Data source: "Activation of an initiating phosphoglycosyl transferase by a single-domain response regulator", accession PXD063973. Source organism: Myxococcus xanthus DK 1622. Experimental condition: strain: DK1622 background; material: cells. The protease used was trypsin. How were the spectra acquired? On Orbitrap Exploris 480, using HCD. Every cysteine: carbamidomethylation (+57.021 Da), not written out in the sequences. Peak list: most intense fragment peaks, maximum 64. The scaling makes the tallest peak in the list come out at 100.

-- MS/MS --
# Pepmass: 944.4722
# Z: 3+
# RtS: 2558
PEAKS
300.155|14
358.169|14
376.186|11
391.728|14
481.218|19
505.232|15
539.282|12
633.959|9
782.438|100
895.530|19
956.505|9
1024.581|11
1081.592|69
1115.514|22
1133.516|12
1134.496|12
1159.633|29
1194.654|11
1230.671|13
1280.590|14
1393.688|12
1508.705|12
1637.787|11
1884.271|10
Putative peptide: AGVFEEADGGTVFLDEIGELPAELQPK, very likely, 90%
Modified residues: none
Elemental formula: C127H195N29O44
Monoisotopic mass: 2830.3913 Da
Precursor error: +1.2 ppm
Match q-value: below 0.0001
From protein: Sigma-54 dependent transcriptional regulator, Fis family (MXAN_3095, Q1D7S5)
Position in protein: 227-253
Protein's organism: Myxococcus xanthus
Assignments: {"EIG internal": 300.155, "y7++": 391.728, "VFEE internal": 505.232, "PAELQ internal": 539.282, "y7": 782.438, "y8": 895.530, "y9": 1024.581, "y10": 1081.592, "b12-H2O": 1115.514, "b12": 1133.516, "y11": 1194.654, "b13": 1280.590, "b14": 1393.688, "b15": 1508.705}